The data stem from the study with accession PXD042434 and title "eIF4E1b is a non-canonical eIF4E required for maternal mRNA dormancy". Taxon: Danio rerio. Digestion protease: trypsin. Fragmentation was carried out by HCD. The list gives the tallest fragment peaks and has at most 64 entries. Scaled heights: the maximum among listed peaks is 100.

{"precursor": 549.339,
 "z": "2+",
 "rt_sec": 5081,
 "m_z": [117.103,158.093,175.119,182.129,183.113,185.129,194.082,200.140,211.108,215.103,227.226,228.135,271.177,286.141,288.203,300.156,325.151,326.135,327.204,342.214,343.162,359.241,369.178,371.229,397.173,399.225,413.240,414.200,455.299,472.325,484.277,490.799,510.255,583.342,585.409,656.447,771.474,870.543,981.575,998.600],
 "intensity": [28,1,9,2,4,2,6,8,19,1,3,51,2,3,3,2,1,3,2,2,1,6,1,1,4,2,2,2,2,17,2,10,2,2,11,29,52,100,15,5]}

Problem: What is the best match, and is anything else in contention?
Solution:
1. VQVDAILALR [confident, 99%]

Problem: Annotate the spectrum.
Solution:
158.093: y1-NH3
175.119: y1
185.129: int AI
200.140: a2
211.108: b2-NH3
215.103: int VD
228.135: b2
271.177: y2-NH3
286.141: int VDA
288.203: y2
300.156: int DAI
327.204: b3
342.214: y3-NH3
343.162: int QVD
359.241: y3
399.225: int VDAI
413.240: int DAIL
414.200: int QVDA
455.299: y4-NH3
472.325: y4
490.799: y9-H2O^2
585.409: y5
656.447: y6
771.474: y7
870.543: y8
981.575: y9-NH3
998.600: y9

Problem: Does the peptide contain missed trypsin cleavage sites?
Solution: None were missed.

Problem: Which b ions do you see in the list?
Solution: b2 and b3.

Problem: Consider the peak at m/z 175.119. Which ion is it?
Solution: m/z 175.119 is due to y1, that is, the last residue (R), charge 1+.